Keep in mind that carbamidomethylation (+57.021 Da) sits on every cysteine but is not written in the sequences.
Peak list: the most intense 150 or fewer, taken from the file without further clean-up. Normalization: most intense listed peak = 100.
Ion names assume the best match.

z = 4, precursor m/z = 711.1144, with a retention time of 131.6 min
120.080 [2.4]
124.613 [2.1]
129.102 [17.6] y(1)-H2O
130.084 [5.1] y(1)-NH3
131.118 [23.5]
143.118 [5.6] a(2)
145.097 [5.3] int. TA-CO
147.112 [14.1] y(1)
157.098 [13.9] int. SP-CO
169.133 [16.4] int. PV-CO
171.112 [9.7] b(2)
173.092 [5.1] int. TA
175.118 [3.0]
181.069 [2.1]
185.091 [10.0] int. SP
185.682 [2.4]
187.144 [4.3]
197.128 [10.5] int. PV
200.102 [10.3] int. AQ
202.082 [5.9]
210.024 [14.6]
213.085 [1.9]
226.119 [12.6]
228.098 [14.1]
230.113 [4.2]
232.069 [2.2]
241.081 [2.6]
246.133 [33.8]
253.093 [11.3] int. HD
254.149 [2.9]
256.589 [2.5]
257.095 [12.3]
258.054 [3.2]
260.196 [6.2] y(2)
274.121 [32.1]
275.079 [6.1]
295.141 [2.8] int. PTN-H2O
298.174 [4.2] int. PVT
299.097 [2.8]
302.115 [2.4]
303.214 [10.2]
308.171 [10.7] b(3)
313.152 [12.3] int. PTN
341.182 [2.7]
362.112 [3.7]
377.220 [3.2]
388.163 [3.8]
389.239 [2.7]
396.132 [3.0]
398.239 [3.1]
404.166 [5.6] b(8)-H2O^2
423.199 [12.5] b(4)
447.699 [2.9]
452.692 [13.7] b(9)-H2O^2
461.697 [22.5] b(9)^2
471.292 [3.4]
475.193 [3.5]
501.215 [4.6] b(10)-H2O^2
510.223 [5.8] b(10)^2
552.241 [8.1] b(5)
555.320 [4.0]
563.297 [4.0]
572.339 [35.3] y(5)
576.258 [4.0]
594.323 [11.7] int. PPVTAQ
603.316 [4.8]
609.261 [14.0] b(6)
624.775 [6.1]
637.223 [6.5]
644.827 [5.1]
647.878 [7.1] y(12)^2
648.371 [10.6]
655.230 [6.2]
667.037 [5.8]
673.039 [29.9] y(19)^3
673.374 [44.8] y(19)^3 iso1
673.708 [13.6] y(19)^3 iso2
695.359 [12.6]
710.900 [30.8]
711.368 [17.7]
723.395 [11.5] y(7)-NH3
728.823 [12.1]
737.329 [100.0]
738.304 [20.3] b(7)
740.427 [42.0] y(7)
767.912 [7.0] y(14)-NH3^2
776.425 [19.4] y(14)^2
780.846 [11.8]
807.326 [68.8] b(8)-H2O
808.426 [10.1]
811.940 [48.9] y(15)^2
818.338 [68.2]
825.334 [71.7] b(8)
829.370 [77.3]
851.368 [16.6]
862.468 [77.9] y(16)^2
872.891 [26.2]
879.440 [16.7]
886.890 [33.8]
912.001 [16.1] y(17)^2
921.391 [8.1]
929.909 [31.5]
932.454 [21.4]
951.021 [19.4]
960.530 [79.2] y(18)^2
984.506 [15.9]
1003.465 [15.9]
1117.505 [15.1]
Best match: AVHDEGESPPVTAQETTRPVPAPTNLK 99%
Calculated monoisotopic mass: 2840.4305 Da | Explained intensity: 50% | Bonds covered: 17 of 26 | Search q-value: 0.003 | Protein's organism: Homo sapiens | Peptide ends: one end was not made by the enzyme | Order taken from the database: A1-V2, Q14-E15, T16-V20, P21-A22, P23-N25

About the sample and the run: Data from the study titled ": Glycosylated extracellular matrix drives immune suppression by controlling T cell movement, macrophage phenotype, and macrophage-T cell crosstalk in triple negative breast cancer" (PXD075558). Sample source (organism): Homo sapiens. For digestion, trypsin was used. Note that the instrument was Q Exactive.